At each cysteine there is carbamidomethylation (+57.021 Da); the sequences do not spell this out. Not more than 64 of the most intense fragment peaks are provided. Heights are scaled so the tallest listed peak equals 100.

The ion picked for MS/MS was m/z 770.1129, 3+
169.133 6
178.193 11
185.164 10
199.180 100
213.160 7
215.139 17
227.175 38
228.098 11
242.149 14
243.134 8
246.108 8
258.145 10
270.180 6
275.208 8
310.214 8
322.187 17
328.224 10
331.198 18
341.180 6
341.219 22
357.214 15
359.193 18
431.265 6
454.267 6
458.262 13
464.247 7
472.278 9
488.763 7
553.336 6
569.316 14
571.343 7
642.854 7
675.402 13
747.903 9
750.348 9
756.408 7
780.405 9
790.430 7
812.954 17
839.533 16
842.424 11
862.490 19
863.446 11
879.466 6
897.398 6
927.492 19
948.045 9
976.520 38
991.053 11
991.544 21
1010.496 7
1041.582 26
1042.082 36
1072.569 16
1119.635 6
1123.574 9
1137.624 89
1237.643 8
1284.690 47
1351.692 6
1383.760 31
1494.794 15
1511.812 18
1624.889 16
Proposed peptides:
  LLTSGIVIQVFPLHDSEALKK: almost certain, 99%
Formula: C107H178N26O30; Theoretical neutral mass: 2307.3202 Da; Intensity explained: 72%; Backbone bonds with an ion: 13 of 20; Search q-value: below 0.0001; Protein match: Anoctamin-10 (ANO10, Q9NW15); Residues: 161-181; Precursor neutral mass: 2307.317 Da; Order not fixed by the main ion series: S4-G5, P12-L13, S16-L19
Peak labels:
* 185.164 = int IV-CO
* 199.180 = a2
* 213.160 = int IV
* 215.139 = int LT
* 227.175 = b2
* 228.098 = int TSG-H2O
* 242.149 = int IQ
* 246.108 = int TSG
* 258.145 = int SGI
* 270.180 = int GIV
* 275.208 = y2
* 310.214 = b3-H2O
* 328.224 = b3
* 341.219 = int VIQ
* 357.214 = int SGIV
* 359.193 = int LTSG
* 454.267 = b5-H2O
* 464.247 = y8^2
* 472.278 = b5
* 569.316 = y10^2
* 571.343 = y5-NH3
* 642.854 = y11^2
* 675.402 = y6
* 747.903 = y13-NH3^2
* 756.408 = y13^2
* 790.430 = y7
* 812.954 = y14^2
* 862.490 = y15^2
* 927.492 = y8
* 991.053 = y18^2
* 1041.582 = y19^2
* 1042.082 = y19^2+i
* 1137.624 = y10
* 1284.690 = y11
* 1383.760 = y12
* 1494.794 = y13-NH3
* 1511.812 = y13
* 1624.889 = y14

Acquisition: Sample source (organism): Homo sapiens. Sample conditions: material: retinal pigment epithelium, organelle-enriched fraction; clinical group: no AMD (Minnesota Grading System stage 1). The proteins were cleaved with trypsin. MS instrument: Orbitrap Fusion Lumos.